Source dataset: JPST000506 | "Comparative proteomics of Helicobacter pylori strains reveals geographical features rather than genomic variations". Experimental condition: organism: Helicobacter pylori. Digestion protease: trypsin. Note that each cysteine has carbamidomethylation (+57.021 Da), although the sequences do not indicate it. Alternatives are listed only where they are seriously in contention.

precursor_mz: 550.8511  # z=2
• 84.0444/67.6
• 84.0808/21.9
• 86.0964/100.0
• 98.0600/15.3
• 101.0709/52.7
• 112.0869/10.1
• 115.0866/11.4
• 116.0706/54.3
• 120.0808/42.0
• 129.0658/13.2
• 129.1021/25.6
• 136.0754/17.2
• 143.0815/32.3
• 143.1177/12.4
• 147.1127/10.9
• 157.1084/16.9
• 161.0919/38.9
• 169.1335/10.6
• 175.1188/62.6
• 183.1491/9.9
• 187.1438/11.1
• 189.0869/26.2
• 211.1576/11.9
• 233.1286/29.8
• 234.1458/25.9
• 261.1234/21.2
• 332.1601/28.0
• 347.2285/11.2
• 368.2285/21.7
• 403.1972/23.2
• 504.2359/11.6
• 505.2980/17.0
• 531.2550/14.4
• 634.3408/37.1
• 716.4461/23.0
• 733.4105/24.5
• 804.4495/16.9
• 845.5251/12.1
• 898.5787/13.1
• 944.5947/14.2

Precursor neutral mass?
1099.688 Da; that is (m/z − 1.00728) times 2.

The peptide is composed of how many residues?
It contains 9 residues.

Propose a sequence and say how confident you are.
RVFSLLPLR
Assignment confidence: 99%

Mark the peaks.
86.0964 → imm. L/I
112.0869 → imm. R-NH3
120.0808 → imm. F
157.1084 → y1-H2O
175.1188 → y1
368.2285 → y3-NH3
716.4461 → b6
845.5251 → y7
944.5947 → y8
Apparently also in the isolation window: STPYAAQQAVESALSK [z=3] - y1 147.1127, b2 189.0869, y2 234.1458, y3 347.2285, y5 505.2980, y6 634.3408, y7 733.4105, y8 804.4495